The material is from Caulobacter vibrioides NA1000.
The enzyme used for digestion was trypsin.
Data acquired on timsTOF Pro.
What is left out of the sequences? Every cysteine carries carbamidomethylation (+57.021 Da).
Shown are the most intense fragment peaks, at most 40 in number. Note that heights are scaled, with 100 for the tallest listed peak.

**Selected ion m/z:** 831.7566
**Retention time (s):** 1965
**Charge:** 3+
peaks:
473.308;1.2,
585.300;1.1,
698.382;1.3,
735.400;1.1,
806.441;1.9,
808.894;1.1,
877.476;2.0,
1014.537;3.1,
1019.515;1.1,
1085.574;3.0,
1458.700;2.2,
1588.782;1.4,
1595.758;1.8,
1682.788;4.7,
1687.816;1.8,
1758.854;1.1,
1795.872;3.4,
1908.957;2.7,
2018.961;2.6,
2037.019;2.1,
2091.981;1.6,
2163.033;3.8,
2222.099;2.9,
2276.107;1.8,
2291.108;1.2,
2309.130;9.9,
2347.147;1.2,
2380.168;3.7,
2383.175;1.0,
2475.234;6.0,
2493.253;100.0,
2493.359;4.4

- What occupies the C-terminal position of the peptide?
  That is lysine (K).

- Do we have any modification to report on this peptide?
  No, none to report.

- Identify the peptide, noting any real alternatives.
  LASGQQLISHGSGGDAHAAFDAALAK
Confidence: confident
Next best: none

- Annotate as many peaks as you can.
  473.308: y5, 735.400: y7, 806.441: y8, 877.476: y9, 1014.537: y10, 1085.574: y11, 1458.700: y16, 1595.758: y17, 1682.788: y18, 1795.872: y19, 1908.957: y20, 2037.019: y21, 2222.099: y23, 2309.130: y24, 2380.168: y25, 585.300: b6, 698.382: b7, 808.894: b17++, 1687.816: b18, 1758.854: b19, 2091.981: b22, 2163.033: b23, 2276.107: b24, 2347.147: b25, 2291.108: y24-H2O, 2493.253: prec

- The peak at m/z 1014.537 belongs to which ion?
  m/z 1014.537 is y10: the last 10 residues (HAAFDAALAK), charge 1+.